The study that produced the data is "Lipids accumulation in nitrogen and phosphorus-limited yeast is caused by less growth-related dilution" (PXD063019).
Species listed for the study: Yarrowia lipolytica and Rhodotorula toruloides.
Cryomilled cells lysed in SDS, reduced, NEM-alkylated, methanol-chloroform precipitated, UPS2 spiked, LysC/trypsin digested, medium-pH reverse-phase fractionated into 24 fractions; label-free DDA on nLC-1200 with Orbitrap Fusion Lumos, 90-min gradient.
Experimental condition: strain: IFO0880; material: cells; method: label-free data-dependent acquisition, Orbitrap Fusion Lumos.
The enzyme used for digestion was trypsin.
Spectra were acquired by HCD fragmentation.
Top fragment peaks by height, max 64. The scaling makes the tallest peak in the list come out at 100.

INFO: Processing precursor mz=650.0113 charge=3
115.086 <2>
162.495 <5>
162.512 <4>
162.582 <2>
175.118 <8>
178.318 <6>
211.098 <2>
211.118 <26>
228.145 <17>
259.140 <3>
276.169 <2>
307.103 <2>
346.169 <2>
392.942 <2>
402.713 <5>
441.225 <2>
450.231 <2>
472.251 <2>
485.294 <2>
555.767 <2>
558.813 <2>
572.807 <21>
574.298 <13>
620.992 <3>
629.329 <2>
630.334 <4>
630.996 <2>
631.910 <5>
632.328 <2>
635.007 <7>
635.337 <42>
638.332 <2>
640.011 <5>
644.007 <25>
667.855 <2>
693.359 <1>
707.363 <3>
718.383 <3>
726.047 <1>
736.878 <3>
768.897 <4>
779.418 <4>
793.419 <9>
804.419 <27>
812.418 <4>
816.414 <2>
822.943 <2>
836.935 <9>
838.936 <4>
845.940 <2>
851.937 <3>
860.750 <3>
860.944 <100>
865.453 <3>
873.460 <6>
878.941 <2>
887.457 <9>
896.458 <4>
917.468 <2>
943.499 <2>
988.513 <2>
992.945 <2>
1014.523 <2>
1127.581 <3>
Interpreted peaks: 175.118 y1, 211.118 b2-NH3, 228.145 b2, 259.140 y2-NH3, 276.169 y2, 346.169 y3-NH3, 402.713 y8 2+, 450.231 b9-H2O 2+, 472.251 y9-NH3 2+, 572.807 b11 2+, 574.298 y17 3+, 632.328 y6-H2O, 644.007 precursor-H2O 3+, 667.855 y13 2+, 693.359 b14 2+, 707.363 y7, 718.383 y14 2+, 736.878 b15 2+, 768.897 y15 2+, 793.419 b16 2+, 804.419 y8, 812.418 y16 2+, 816.414 b8, 836.935 b17 2+, 851.937 y17-H2O 2+, 860.944 y17 2+, 878.941 b18-NH3 2+, 887.457 b18 2+, 917.468 b9, 943.499 y9-NH3, 988.513 b10, 1014.523 y10-NH3, 1127.581 b11-NH3
Possible sequences: {"ARPSTTTTTARPGSSLSTR": "99%"}
Chemical formula: C78H138N28O30; Calculated mass: 1947.0134 Da; From protein: BY PROTMAP: gi|647401328|emb|CDR47500.1| RHTO0S14e04324g1_1 [Rhodosporidium toruloides] (FGENESH: predicted gene_2.675, A0A0K3CAS6); Protein positions: 301-319; Protein's organism: Rhodotorula toruloides; Stretches of unproven order: A1-R2, G13-S14